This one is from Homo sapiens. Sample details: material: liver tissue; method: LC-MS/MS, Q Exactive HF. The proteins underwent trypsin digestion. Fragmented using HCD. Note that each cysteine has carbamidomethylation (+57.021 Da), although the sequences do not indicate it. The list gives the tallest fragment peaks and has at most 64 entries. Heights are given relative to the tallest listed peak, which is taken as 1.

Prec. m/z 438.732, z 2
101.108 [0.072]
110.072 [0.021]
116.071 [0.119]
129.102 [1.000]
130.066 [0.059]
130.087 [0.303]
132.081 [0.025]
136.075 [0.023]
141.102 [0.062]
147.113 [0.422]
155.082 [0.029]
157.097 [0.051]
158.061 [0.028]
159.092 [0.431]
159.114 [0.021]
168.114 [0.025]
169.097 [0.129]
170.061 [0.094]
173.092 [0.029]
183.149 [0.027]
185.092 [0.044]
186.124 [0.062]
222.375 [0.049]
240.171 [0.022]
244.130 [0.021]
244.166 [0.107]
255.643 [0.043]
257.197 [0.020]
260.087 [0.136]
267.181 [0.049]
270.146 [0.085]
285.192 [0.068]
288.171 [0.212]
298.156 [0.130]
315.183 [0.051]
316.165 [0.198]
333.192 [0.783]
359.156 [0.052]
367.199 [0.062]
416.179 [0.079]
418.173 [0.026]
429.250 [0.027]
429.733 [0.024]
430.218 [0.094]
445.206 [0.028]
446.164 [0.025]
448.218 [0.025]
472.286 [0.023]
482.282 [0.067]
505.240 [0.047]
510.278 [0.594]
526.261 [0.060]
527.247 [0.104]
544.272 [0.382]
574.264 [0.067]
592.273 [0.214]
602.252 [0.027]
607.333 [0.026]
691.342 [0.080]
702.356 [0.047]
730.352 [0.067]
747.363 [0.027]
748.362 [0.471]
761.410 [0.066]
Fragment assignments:
101.108,a1
129.102,y1-H2O
130.087,y1-NH3
147.113,y1
157.097,int. GV
159.092,immonium W
168.114,b2-H2O
169.097,b2-NH3
186.124,b2
244.130,int. GVS
257.197,a3
260.087,int. SGD
267.181,b3-H2O
285.192,b3
315.183,y2-H2O
316.165,y2-NH3
333.192,y2
359.156,int. VSGD
429.250,b5
430.218,parent-NH3^2+
446.164,int. SGDW
448.218,y3
505.240,y4
526.261,b6-H2O
527.247,b6-NH3
544.272,b6
574.264,y5-H2O
592.273,y5
691.342,y6
702.356,a7
730.352,b7
748.362,y7
Rank 1: KGVSGDWK
How sure: confident
Molecular formula: C39H61N11O12 | Matched intensity: 71% | Backbone bonds with an ion: 7 of 7